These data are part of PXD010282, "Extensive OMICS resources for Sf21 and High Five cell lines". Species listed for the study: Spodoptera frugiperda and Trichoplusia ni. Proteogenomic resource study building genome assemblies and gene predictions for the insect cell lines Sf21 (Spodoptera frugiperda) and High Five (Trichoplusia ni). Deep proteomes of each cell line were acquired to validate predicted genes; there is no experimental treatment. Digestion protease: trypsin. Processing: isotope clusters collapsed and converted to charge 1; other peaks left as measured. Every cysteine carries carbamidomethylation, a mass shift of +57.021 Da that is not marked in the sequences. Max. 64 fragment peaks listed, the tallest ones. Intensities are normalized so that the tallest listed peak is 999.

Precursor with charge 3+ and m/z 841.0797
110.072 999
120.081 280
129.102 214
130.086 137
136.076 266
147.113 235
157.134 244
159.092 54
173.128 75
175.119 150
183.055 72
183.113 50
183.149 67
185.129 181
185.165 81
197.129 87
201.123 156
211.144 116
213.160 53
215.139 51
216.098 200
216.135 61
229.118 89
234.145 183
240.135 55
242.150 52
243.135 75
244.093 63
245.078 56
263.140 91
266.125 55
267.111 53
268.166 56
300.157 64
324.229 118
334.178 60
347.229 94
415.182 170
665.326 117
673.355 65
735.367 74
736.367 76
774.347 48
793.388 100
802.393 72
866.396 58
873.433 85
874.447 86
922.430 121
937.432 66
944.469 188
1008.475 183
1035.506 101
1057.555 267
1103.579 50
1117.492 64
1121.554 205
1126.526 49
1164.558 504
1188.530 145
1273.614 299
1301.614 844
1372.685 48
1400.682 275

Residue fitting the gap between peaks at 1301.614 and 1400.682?
A gap of 99.068 fits valine (V), residue mass 99.068.

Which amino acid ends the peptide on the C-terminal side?
K (lysine).

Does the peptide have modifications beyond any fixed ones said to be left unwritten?
Yes. To be listed: oxidation on M17.

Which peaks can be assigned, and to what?
ion	m/z
y1 +K	147.113
y2 +S	234.145
y3 +L	347.229
y7	866.396
y8 +A	937.432
y9 +A	1008.475
y10 +L	1121.554
b2 +LA	185.129
b3 +D	300.157
b4 +D	415.182
b6 +LH	665.326
b7 +Q	793.388
b8 +E	922.430
b9 +L	1035.506
b10 +E	1164.558
b11 +H	1301.614
b12 +V	1400.682
y1-H2O	129.102
y1-NH3	130.086
y2-H2O	216.135
y6-CH4SO	673.355
y7-CH4SO	802.393
y8-CH4SO	873.433
y9-CH4SO	944.469
y10-CH4SO	1057.555
a2	157.134
a11	1273.614
a12	1372.685
int(LS-CO)	173.128
int(LS-H2O)	183.113
int(VL-CO)	185.165
int(LS)	201.123
int(VL)	213.160
int(EL-CO)	215.139
int(NE-CO)	216.098
int(DL)	229.118
int(EL)	243.135
int(NE)	244.093
int(HQ)	266.125
int(EH)	267.111
imm H	110.072

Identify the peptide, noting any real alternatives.
LADDLHQELEHVLAAEM[Oxidation]NELSK
Est. probability: 0.99

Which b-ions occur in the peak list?
b2, b3, b4, b6, b7, b8, b9, b10, b11 and b12.

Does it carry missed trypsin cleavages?
No missed cleavages.

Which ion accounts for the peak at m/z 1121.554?
What appears at m/z 1121.554 is y10, namely the last 10 residues (LAAEMNELSK), charge 1+.